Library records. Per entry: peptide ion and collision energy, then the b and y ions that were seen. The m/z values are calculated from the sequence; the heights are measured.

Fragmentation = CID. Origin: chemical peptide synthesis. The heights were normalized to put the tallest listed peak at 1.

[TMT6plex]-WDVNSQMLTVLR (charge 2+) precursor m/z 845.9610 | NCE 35
288.203=0.01 y(2)
387.271=0.03 y(3)
416.250=0.19 b(1)
474.271=0.01 y(8)++
488.319=0.07 y(4)
531.276=1.00 b(2)
601.403=0.07 y(5)
630.345=0.20 b(3)
638.340=0.01 y(11)++
732.444=0.08 y(6)
744.388=0.24 b(4)
831.420=0.09 b(5)
860.502=0.04 y(7)
947.534=0.20 y(8)
959.478=0.28 b(6)
1061.577=0.33 y(9)
1090.519=0.25 b(7)
1160.646=0.95 y(10)
1203.603=0.16 b(8)
1275.673=0.51 y(11)
1304.651=0.08 b(9)
1403.719=0.05 b(10)
1516.803=0.13 b(11)

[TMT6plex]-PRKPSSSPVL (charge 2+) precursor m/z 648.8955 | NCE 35
231.170=0.01 y(2)
328.223=0.07 y(3)
398.256=0.03 b(5)++
407.737=0.02 y(8)++
415.255=0.02 y(4)
441.772=0.05 b(6)++
485.288=0.12 b(7)++
533.814=0.15 b(8)++
583.348=1.00 b(9)++
589.319=0.01 y(6)
611.419=0.06 b(3)
686.372=0.06 y(7)
795.504=0.01 b(5)
882.536=0.02 b(6)
969.568=0.07 b(7)
970.568=0.03 y(9)

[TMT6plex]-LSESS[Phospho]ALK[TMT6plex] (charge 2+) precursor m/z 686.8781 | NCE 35
343.254=0.23 b(1)
376.276=0.85 y(1)
430.286=0.09 b(2)
472.239=0.08 y(6)++
489.360=0.19 y(2)
515.755=0.06 y(7)++
559.329=0.41 b(3)
560.397=0.62 y(3)
646.361=1.00 b(4)
727.395=0.04 y(4)
813.359=0.03 b(5)
814.427=0.10 y(5)
884.396=0.06 b(6)
943.470=0.03 y(6)
997.480=0.25 b(7)
1030.502=0.13 y(7)

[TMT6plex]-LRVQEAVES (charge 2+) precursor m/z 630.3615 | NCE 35
363.745=0.03 b(4)++
428.266=0.09 b(5)++
463.785=0.24 b(6)++
499.355=0.14 b(2)
513.319=0.38 b(7)++
534.241=0.01 y(5)
577.840=1.00 b(8)++
598.424=0.05 b(3)
726.482=0.02 b(4)
855.525=0.03 b(5)
917.469=0.01 y(8)
926.562=0.07 b(6)
1025.630=0.09 b(7)

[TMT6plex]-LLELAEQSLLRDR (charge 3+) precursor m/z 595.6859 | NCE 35
175.119=0.10 y(1)
290.146=0.04 y(2)
336.711=0.02 y(5)++
343.254=0.09 b(1)
380.227=0.02 y(6)++
444.257=0.41 y(7)++
456.338=0.08 b(2)
508.778=0.03 y(8)++
544.296=0.03 y(9)++
559.331=0.02 y(4)
585.381=0.27 b(3)
600.838=0.25 y(10)++
665.360=0.03 y(11)++
698.465=0.25 b(4)
721.902=0.10 y(12)++
748.456=0.08 b(11)++
759.447=0.05 y(6)
769.502=0.29 b(5)
805.969=1.00 b(12)++
887.506=0.01 y(7)
898.545=0.26 b(6)
1026.603=0.04 b(7)
1113.635=0.02 b(8)

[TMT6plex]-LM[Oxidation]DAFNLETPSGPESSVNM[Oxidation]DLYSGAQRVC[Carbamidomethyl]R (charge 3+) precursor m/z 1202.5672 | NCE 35
605.317=1.00 b(3)
1163.531=0.27 y(21)++
1179.592=0.18 b(8)
1214.055=0.18 y(22)++
1280.639=0.09 b(9)
1501.193=0.64 y(27)++

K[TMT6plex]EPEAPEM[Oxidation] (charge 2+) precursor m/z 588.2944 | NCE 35
295.096=0.01 y(2)
392.149=0.78 y(3)
392.724=0.09 b(5)++
441.250=0.04 b(6)++
463.186=0.12 y(4)
487.308=0.21 b(2)
505.771=0.14 b(7)++
689.281=0.18 y(6)
713.403=0.12 b(4)
784.440=1.00 b(5)
881.493=0.01 b(6)
1010.536=0.06 b(7)

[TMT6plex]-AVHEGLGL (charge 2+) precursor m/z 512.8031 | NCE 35
189.123=0.04 y(2)
301.207=0.03 b(1)
302.207=0.03 y(3)
333.692=0.10 b(4)++
359.229=0.02 y(4)
362.203=0.75 b(5)++
362.703=0.31 y(7)++
400.276=0.09 b(2)
418.745=1.00 b(6)++
447.256=0.74 b(7)++
488.271=0.09 y(5)
537.335=0.28 b(3)
625.330=0.02 y(6)
666.377=0.14 b(4)
723.399=0.09 b(5)
724.399=0.03 y(7)
836.483=0.02 b(6)

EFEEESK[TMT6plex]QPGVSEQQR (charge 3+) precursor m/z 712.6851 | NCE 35
277.118=0.02 b(2)
406.161=0.03 b(3)
431.236=0.03 y(3)
450.730=0.35 y(8)++
514.760=0.04 y(9)++
535.203=0.03 b(4)
554.772=0.13 b(7)++
560.279=0.05 y(4)
618.801=0.79 b(8)++
647.311=0.30 y(5)
664.246=0.07 b(5)
667.327=0.05 b(9)++
693.389=0.06 y(10)++
695.838=0.22 b(10)++
736.905=0.12 y(11)++
745.372=0.15 b(11)++
746.379=0.10 y(6)
751.278=0.02 b(6)
788.888=0.02 b(12)++
801.426=0.08 y(12)++
803.401=0.07 y(7)
853.410=0.01 b(13)++
865.947=0.03 y(13)++
900.453=1.00 y(8)
917.439=0.01 b(14)++
930.468=0.04 y(14)++
981.468=0.02 b(15)++
1028.512=0.12 y(9)
1108.536=0.04 b(7)
1236.595=0.09 b(8)

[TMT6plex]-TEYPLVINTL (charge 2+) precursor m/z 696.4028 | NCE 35
233.150=0.07 y(2)
347.193=0.21 y(3)
460.260=0.36 b(2)
559.345=0.11 y(5)
623.324=0.32 b(3)
769.482=0.25 y(7)
833.461=0.18 b(5)
932.529=1.00 b(6)
1045.613=0.86 b(7)
1159.656=0.18 b(8)